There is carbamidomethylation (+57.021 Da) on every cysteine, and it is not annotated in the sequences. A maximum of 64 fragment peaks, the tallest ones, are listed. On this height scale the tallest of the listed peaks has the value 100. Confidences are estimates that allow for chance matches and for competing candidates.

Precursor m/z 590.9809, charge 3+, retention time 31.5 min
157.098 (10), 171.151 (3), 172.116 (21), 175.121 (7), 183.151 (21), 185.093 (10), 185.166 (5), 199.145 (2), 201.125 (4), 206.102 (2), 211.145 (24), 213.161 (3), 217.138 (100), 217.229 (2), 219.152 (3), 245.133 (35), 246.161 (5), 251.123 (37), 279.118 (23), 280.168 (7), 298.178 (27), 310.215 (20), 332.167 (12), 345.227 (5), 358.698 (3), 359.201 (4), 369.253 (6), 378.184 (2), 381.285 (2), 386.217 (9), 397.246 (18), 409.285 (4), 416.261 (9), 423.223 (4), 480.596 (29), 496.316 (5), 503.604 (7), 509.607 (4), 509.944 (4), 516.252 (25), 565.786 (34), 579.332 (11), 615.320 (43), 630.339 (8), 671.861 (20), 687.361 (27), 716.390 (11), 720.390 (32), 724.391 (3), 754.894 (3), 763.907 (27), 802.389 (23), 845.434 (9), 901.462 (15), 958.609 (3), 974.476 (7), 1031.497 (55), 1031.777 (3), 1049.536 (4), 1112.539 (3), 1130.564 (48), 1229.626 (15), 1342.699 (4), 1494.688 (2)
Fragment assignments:
217.138: a2
615.320: y11 2+
245.133: b2
720.390: y13 2+
480.596: y13 3+
763.907: y14 2+
298.178: int(LSP)
671.861: y12 2+
1229.626: y11
332.167: b3
280.168: int(LSP-H2O)
175.121: y1
246.161: y2
345.227: y3
1342.699: y12
509.944: y14 3+ isotope
509.607: y14 3+
754.894: y14-H2O 2+
Interpretation: MLSPLIVGEEHYGVAR
Confidence in the match: tentative
Competing matches: MLSPLVIGEEHYGVAR [doubtful]
The order of two neighbouring residues is in doubt.
Measured neutral mass: 1769.921 Da

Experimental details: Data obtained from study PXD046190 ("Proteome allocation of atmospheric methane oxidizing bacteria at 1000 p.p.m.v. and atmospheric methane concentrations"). Species listed for the study: Methylocystis rosea SV97 and Methylocapsa palsarum. The study asks how atmospheric methane-oxidizing bacteria adjust their proteome to grow on air. Filter cultures of three strains (Methylocapsa gorgona MG08, Methylocystis rosea SV97, Methylocapsa palsarum NE2) were grown on air (~1.9 p.p.m.v. CH4) for seven months or on ~1000 p.p.m.v. CH4 in air for two weeks. Their proteomes were compared by label-free LC-MS/MS. Recorded for this sample: strain: MG08; material: cells from filter culture. The enzyme used for digestion was trypsin. Peptides were fragmented with HCD and the spectra were recorded on Orbitrap Exploris 480.